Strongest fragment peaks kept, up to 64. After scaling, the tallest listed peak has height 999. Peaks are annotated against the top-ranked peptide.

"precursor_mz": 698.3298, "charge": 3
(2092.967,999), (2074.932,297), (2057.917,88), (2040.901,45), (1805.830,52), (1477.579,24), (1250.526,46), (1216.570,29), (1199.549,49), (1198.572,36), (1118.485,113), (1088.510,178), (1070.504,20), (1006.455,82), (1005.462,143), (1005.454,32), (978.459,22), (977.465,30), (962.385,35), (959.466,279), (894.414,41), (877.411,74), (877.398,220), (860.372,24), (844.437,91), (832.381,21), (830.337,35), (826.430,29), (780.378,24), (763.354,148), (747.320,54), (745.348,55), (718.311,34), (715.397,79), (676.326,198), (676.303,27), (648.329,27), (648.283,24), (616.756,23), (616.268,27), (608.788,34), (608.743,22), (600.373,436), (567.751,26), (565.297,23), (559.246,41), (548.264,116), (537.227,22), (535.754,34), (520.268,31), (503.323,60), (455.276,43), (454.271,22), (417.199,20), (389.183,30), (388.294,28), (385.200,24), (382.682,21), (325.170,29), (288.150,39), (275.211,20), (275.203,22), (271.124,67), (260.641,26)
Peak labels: 271.12 [b2-NH3]; 275.21 [y2]; 288.15 [b2]; 385.20 [b3]; 388.29 [y3]; 389.18 [internal PYQ]; 503.32 [y4]; 520.27 [a4]; 535.75 [y9-H2O^2]; 548.26 [b4]; 559.25 [b9-NH3^2]; 567.75 [b9^2]; 600.37 [y5]; 608.79 [y10^2]; 616.27 [b10-H2O^2]; 616.76 [b10-NH3^2]; 648.33 [a5]; 676.33 [b5]; 715.40 [y6]; 718.31 [internal PYQSNQ]; 745.35 [b6-H2O]; 763.35 [b6]; 826.43 [y7-H2O]; 844.44 [y7]; 860.37 [b7-NH3]; 877.40 [b7]; 894.41 [y15-H2O^2]; 959.47 [y8]; 977.47 [a8]; 1005.45 [b8]; 1070.50 [y9-H2O]; 1088.51 [y9]; 1198.57 [y10-H2O]; 1199.55 [y10-NH3]; 1216.57 [y10]; 1805.83 [y15]; 2092.97 [precursor]
Sequence: MRPYQSNQEDEDPDIKK
Chance of being right: 99%
Calculated mass: 2091.9531 Da | Error: +6.9 ppm | Bonds covered: 14 of 16 | Measured neutral mass: 2091.968 Da

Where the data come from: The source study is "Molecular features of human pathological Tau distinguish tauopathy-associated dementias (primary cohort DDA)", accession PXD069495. The sample is from Homo sapiens. Recorded for this sample: material: cerebral cortex; clinical group: chronic traumatic encephalopathy; extract: sarkosyl-insoluble fraction. Peptides were produced with trypsin as the protease. Acquisition was done on timsTOF Pro.